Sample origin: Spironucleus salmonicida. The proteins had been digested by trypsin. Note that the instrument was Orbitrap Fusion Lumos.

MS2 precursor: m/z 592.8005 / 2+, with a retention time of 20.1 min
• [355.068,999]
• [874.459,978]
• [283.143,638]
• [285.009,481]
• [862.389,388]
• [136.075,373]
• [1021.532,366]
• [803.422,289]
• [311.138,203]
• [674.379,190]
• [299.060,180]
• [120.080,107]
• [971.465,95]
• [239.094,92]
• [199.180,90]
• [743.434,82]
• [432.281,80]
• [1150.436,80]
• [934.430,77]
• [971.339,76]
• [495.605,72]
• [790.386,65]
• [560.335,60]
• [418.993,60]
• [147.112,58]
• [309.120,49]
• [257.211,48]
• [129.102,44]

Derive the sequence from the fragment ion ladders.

Precursor at m/z 592.8005 and 2+, hence neutral mass 1183.586 Da.

Take water plus a proton (19.018) as the start and read the y series from the C-terminus:
y1 147.112: +128.094 = K
y? 432.281: +285.169 = an open gap
y? 560.335: +128.054 = Q
y? 674.379: +114.044 = N
y? 803.422: +129.043 = E
y? 874.459: +71.037 = A
y? 1021.532: +147.073 = F
MH+ minus the last y ion: 163.06 = Y

So far the sequence reads YFAENQ{285.169}K, with masses in place of the unread parts.

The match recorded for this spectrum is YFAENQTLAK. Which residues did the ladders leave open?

The gap of 285.169 is TLA, calculated 285.169.
The peptide's calculated mass is 1183.587 Da.

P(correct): 99%
Ions assigned: immonium F at 120.080, y1-H2O at 129.102, immonium Y at 136.075, y1 at 147.112, a2 at 283.143, b2 at 311.138, y4 at 432.281, y5 at 560.335, y6 at 674.379, y7 at 803.422, y8 at 874.459, y9 at 1021.532